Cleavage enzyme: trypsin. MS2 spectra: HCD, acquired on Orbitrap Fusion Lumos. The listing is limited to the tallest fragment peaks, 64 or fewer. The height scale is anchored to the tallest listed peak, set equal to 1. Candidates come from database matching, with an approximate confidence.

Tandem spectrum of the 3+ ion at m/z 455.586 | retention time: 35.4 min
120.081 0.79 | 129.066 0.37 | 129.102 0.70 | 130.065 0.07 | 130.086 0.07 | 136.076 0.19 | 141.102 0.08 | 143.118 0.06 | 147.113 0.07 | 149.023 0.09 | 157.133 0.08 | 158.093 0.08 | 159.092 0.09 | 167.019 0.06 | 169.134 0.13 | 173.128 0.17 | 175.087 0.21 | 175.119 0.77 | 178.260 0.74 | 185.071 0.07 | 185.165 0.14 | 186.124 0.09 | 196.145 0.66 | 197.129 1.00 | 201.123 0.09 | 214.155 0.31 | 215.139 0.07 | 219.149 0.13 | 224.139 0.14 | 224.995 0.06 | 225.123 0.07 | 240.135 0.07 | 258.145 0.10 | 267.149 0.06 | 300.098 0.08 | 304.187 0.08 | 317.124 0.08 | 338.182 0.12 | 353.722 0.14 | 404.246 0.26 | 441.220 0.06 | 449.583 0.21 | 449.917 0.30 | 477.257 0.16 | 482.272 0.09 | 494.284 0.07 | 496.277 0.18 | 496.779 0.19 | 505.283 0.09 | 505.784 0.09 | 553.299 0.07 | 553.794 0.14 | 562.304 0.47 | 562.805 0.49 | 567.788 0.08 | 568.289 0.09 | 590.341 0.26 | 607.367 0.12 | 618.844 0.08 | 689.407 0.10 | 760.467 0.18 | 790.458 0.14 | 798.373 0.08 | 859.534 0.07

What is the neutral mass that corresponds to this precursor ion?
It is 1363.736 Da, since (m/z − 1.00728) × 3 gives that value.

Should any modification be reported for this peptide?
Yes, list oxidation on W4.

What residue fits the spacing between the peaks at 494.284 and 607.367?
The separation is 113.083, consistent with leucine or isoleucine (L/I) at residue mass 113.084.

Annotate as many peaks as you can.
| m/z | ion |
|---|---|
| 175.119 | y1 |
| 562.805 | y8 2+ M+1 |
| 562.304 | y8 2+ |
| 214.155 | a2 |
| 449.917 | p-H2O 3+ M+1 |
| 590.341 | y4-NH3 |
| 404.246 | y6 2+ |
| 449.583 | p-H2O 3+ |
| 496.779 | y7-H2O 2+ M+1 |
| 136.076 | immonium Y |
| 496.277 | y7-H2O 2+ |
| 477.257 | y3-NH3 |
| 553.794 | y8-NH3 2+ |
| 224.139 | b2-H2O |
| 353.722 | y5 2+ |
| 790.458 | y6-NH3 |
| 607.367 | y4 |
| 338.182 | b3-H2O |
| 689.407 | y5-NH3 |
| 505.784 | y7 2+ M+1 |
| 159.092 | immonium W |
| 505.283 | y7 2+ |
| 158.093 | y1-NH3 |
| 618.844 | y9 2+ |
| 304.187 | y4 2+ |
| 494.284 | y3 |
| 225.123 | b2-NH3 |
| 553.299 | y8-H2O 2+ |

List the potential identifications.
1. QINW(+15.99)TVLYRR (fairly confident)

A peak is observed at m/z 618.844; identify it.
m/z 618.844: y9 2+, the last 9 residues (INWTVLYRR), charge 2+.

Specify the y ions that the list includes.
y1, y3, y4, y5, y6, y7, y8 and y9.

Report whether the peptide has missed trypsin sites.
1, after R9.

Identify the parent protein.
Large ribosomal subunit protein eL24 (RPL24, P83731), residues 48 to 57.